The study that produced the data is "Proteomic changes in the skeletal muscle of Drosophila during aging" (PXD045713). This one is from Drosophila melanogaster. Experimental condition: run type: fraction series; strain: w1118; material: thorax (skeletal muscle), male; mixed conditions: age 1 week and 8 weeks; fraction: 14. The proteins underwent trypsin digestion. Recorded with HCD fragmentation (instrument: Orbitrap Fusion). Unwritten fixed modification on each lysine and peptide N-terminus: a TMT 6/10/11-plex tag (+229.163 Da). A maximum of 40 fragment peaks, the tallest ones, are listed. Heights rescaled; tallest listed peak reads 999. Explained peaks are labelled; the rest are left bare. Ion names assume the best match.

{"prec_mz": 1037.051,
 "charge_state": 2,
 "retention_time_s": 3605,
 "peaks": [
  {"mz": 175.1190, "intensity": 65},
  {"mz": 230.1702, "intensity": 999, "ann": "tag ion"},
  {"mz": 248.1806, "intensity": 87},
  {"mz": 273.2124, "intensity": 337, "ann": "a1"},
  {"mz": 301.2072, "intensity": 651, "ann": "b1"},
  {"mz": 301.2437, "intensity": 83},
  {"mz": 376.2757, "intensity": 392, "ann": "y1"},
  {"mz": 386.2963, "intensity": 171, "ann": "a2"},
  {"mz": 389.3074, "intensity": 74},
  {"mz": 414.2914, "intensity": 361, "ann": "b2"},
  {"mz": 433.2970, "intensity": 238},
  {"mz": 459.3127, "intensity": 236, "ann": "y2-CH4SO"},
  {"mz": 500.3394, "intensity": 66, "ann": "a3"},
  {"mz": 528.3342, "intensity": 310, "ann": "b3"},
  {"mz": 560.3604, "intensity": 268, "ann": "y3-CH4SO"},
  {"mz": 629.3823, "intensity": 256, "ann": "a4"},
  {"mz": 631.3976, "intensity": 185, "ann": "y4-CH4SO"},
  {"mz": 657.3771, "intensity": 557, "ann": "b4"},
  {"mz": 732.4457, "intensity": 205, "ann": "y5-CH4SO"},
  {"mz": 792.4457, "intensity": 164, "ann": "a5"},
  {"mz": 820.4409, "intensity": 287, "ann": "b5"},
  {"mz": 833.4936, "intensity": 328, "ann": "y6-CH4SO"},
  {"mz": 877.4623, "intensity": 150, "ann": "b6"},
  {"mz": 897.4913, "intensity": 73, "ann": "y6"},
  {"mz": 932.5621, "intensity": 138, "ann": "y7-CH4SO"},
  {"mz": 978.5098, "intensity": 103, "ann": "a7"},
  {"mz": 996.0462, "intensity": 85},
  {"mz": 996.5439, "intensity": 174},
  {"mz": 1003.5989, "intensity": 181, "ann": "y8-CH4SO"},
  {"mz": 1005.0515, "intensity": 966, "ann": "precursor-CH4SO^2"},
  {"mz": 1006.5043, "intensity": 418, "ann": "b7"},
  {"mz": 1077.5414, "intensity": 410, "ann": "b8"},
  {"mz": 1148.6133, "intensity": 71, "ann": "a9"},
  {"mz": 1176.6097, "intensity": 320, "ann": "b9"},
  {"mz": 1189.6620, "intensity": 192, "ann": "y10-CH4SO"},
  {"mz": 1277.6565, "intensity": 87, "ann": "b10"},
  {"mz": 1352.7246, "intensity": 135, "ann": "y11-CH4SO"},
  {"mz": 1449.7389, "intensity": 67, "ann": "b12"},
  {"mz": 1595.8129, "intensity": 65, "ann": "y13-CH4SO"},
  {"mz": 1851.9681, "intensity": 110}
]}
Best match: AINEYGEAVTTATM[Oxidation]K
P(correct): 99%
PTMs: oxidation on M14
Theoretical neutral mass: 2072.0866 Da
Explained intensity: 91%
Residues whose order the peaks leave open: T11-A12, T13-M14